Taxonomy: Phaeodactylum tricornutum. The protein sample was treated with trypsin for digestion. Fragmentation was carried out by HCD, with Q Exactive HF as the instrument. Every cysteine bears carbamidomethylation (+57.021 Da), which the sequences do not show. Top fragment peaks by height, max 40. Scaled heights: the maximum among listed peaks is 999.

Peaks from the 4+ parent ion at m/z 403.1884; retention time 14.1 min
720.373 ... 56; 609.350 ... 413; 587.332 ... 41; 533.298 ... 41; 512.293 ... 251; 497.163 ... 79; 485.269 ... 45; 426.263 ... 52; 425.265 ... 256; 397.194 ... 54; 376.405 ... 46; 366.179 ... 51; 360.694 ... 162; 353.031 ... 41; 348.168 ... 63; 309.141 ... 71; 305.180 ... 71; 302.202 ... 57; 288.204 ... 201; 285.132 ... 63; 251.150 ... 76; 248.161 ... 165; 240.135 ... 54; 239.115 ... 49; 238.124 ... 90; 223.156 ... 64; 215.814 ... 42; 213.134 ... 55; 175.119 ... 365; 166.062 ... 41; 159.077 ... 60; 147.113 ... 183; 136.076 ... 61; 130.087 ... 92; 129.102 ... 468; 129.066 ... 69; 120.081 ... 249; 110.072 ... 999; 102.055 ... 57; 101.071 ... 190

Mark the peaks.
{"y(1) +R": 175.119, "y(2) +L": 288.204, "y(3) +H": 425.265, "y(3)^2+": 213.134, "y(4) +S": 512.293, "y(5) +P": 609.350, "y(5)^2+": 305.180, "y(9)^3+": 366.179, "b(2) +AG": 129.066, "y(6)-NH3": 720.373, "y(6)-NH3^2+": 360.694, "a(2)": 101.071, "internal GT": 159.077, "internal HL-CO": 223.156, "internal HL": 251.150, "internal HEDD": 497.163, "E immonium": 102.055, "H immonium": 110.072, "F immonium": 120.081}

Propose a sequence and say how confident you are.
AGTFHEDDQPSHLR 0.99